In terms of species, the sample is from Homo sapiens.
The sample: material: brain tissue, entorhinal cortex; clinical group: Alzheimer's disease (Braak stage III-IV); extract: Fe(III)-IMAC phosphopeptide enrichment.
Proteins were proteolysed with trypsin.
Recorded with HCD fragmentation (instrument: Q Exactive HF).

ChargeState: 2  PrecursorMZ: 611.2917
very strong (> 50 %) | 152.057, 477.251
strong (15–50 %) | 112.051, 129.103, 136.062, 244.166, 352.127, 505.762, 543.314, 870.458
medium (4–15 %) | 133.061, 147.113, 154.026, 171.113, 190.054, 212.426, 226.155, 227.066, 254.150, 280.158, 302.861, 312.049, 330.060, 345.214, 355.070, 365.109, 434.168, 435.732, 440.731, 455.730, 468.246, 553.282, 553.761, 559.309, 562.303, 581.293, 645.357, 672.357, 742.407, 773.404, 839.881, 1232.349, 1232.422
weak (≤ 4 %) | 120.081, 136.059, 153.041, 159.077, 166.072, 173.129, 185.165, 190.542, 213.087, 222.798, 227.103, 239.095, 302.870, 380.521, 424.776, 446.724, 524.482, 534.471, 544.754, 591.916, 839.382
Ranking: {"LGT[Phospho]PTEPTTPK": 0.99}
Theoretical neutral mass: 1220.5690 Da | Mass error: -0.1 ppm | Cleavages seen: 8 of 10 | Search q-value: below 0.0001 | Observed mass: 1220.569 Da | Order taken from the database: L1-G2, P7-T8
Identified fragments: y1-H2O = 129.103, y1 = 147.113, b2 = 171.113, y2-H2O = 226.155, int. EP = 227.103, y2 = 244.166, b3-H3PO4 = 254.150, y3 = 345.214, b3 = 352.127, y8^2 = 435.732, y9-H3PO4^2 = 477.251, y10-H3PO4^2 = 505.762, y5 = 543.314, parent-H3PO4^2 = 562.303, b6-H3PO4 = 581.293, y6 = 672.357, y7 = 773.404, y8 = 870.458